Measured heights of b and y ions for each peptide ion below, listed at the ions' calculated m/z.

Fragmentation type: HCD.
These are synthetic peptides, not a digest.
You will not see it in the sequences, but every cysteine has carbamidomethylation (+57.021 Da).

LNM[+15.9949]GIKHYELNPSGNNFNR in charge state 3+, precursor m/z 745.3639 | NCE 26
175.1190 <3.3> [y1]
228.1343 <7.8> [b2]
289.1619 <2.2> [y2]
375.1697 <2.2> [b3]
432.1911 <1.1> [b4]
436.2303 <2.2> [y3]
453.2148 <56.7> [y8++]
487.2498 <2.2> [b8++]
510.2363 <5.6> [y9++]
545.2752 <3.3> [b5]
550.2732 <2.2> [y4]
551.7711 <24.4> [b9++]
608.3132 <18.9> [b10++]
664.3162 <3.3> [y5]
665.3347 <48.9> [b11++]
713.8610 <4.4> [b12++]
721.3376 <20.0> [y6]
757.3770 <3.3> [b13++]
781.3608 <3.3> [y13++]
808.3696 <18.9> [y7]
810.4291 <1.1> [b7]
845.4083 <3.3> [y14++]
905.4224 <100.0> [y8]
930.4610 <6.7> [y16++]
973.4924 <2.2> [b8]
1003.9787 <4.4> [y17++]
1019.4653 <17.8> [y9]
1102.5350 <5.6> [b9]
1132.5494 <7.8> [y10]
1215.6190 <5.6> [b10]
1261.5920 <2.2> [y11]
1329.6620 <11.1> [b11]

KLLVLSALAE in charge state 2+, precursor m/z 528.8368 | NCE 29
148.0604 <96.0> [y1]
219.0975 <100.0> [y2]
242.1863 <2.0> [b2]
332.1816 <8.0> [y3]
355.2704 <6.0> [b3]
363.2496 <6.0> [b7++]
403.2187 <3.0> [y4]
419.7917 <9.0> [b8++]
454.3388 <16.0> [b4]
490.2508 <6.0> [y5]
567.4229 <18.0> [b5]
603.3348 <6.0> [y6]
654.4549 <7.0> [b6]
725.4920 <72.0> [b7]
838.5760 <92.0> [b8]
909.6132 <45.0> [b9]

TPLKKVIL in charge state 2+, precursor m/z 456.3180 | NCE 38
132.1019 <70.0> [y1]
199.1077 <56.0> [b2]
245.1860 <42.0> [y2]
312.1918 <20.0> [b3]
334.2287 <11.0> [b6++]
357.2678 <9.0> [y6++]
390.7707 <5.0> [b7++]
405.7942 <100.0> [y7++]
440.2867 <27.0> [b4]
472.3493 <35.0> [y4]
568.3817 <27.0> [b5]
600.4443 <77.0> [y5]
667.4501 <43.0> [b6]
713.5284 <38.0> [y6]
780.5342 <11.0> [b7]
810.5811 <5.0> [y7]

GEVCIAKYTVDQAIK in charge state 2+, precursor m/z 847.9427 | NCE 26
260.1969 <40.0> [y2]
446.1704 <40.0> [b4]
459.2926 <60.0> [y4]
559.2545 <40.0> [b5]
630.2916 <40.0> [b6]
705.3765 <60.0> [y12++]
718.3480 <40.0> [b13++]
754.9107 <80.0> [y13++]
774.4356 <40.0> [y7]
819.4320 <40.0> [y14++]
921.4499 <20.0> [b8]
937.4989 <80.0> [y8]
1065.5939 <60.0> [y9]
1136.6310 <100.0> [y10]
1236.5929 <60.0> [b11]
1249.7151 <20.0> [y11]

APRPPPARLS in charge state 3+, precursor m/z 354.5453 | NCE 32
106.0499 <2.0> [y1]
163.1028 <11.0> [b3++]
169.0972 <3.0> [b2]
211.6292 <14.0> [b4++]
219.1339 <2.0> [y2]
260.1555 <2.0> [b5++]
272.1661 <2.0> [y5++]
320.6925 <6.0> [y6++]
325.1983 <48.0> [b3]
369.2189 <7.0> [y7++]
375.2350 <4.0> [y3]
422.2510 <22.0> [b4]
446.2722 <33.0> [y4]
447.2694 <16.0> [y8++]
495.7958 <56.0> [y9++]
519.3038 <3.0> [b5]
543.3250 <100.0> [y5]
640.3777 <11.0> [y6]
737.4304 <37.0> [y7]

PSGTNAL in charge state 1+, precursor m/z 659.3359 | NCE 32
132.1019 <1.0> [y1]
185.0921 <26.0> [b2]
203.1390 <6.0> [y2]
242.1135 <29.0> [b3]
317.1819 <13.0> [y3]
343.1612 <66.0> [b4]
418.2296 <5.0> [y4]
457.2041 <53.0> [b5]
475.2511 <4.0> [y5]
528.2413 <100.0> [b6]
562.2831 <11.0> [y6]

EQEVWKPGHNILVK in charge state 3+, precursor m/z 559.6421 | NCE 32
147.1128 <23.0> [y1]
246.1812 <12.0> [y2]
258.1085 <13.0> [b2]
359.2653 <6.0> [y3]
362.2292 <7.0> [y6++]
387.1510 <5.0> [b3]
390.7400 <2.0> [y7++]
439.2664 <34.0> [y8++]
472.3493 <4.0> [y4]
486.2195 <1.0> [b4]
503.3138 <43.0> [y9++]
586.3923 <9.0> [y5]
596.3535 <37.0> [y10++]
603.2885 <2.0> [b10++]
645.8877 <20.0> [y11++]
710.4090 <37.0> [y12++]
723.4512 <5.0> [y6]
774.4383 <1.0> [y13++]
780.4727 <7.0> [y7]
877.5254 <100.0> [y8]
1005.6204 <6.0> [y9]
1191.6997 <2.0> [y10]

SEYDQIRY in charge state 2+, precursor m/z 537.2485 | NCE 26
182.0812 <4.0> [y1]
217.0819 <61.0> [b2]
338.1823 <17.0> [y2]
380.1452 <5.0> [b3]
429.2112 <19.0> [y6++]
446.7116 <4.0> [b7++]
451.2664 <12.0> [y3]
495.1722 <3.0> [b4]
579.3250 <20.0> [y4]
623.2308 <2.0> [b5]
694.3519 <41.0> [y5]
736.3148 <1.0> [b6]
857.4152 <100.0> [y6]
892.4159 <4.0> [b7]
986.4578 <1.0> [y7]

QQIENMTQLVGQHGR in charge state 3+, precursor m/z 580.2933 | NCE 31
175.1190 <10.0> [y1]
185.1033 <1.0> [y3++]
232.1404 <10.0> [y2]
257.1244 <10.0> [b2]
277.6433 <12.0> [y5++]
327.1775 <12.0> [y6++]
369.1993 <16.0> [y3]
370.2085 <2.0> [b3]
383.7196 <6.0> [y7++]
447.7488 <3.0> [y8++]
497.2579 <10.0> [y4]
498.2727 <20.0> [y9++]
554.2794 <100.0> [y5]
563.7929 <8.0> [y10++]
613.2940 <7.0> [b5]
620.8144 <21.0> [y11++]
653.3478 <70.0> [y6]
685.3357 <25.0> [y12++]
741.8777 <16.0> [y13++]
744.3345 <5.0> [b6]
766.4318 <47.0> [y7]
894.4904 <27.0> [y8]
973.4407 <3.0> [b8]
995.5381 <14.0> [y9]

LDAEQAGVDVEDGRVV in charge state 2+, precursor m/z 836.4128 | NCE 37
217.1547 <3.0> [y2]
229.1183 <46.0> [b2]
300.1554 <24.0> [b3]
373.2558 <3.0> [y3]
429.1980 <9.0> [b4]
430.2773 <100.0> [y4]
545.3042 <34.0> [y5]
557.2566 <5.0> [b5]
674.3468 <19.0> [y6]
685.3151 <2.0> [b7]
773.4152 <36.0> [y7]
888.4421 <26.0> [y8]
987.5106 <7.0> [y9]
1044.5320 <37.0> [y10]
1115.5691 <27.0> [y11]
1243.6277 <6.0> [y12]
1372.6703 <3.0> [y13]

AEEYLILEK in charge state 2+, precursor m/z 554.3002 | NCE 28
147.1128 <9.0> [y1]
201.0870 <73.0> [b2]
276.1554 <9.0> [y2]
330.1296 <17.0> [b3]
389.2395 <32.0> [y3]
389.7391 <2.0> [y6++]
493.1929 <5.0> [b4]
502.3235 <22.0> [y4]
606.2770 <5.0> [b5]
615.4076 <25.0> [y5]
778.4709 <44.0> [y6]
907.5135 <100.0> [y7]
1036.5562 <6.0> [y8]

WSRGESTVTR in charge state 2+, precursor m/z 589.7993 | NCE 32
175.1190 <100.0> [y1]
563.3148 <40.0> [y5]
616.2838 <20.0> [b5]
749.3788 <80.0> [y7]
903.4319 <40.0> [b8]
1004.4796 <40.0> [b9]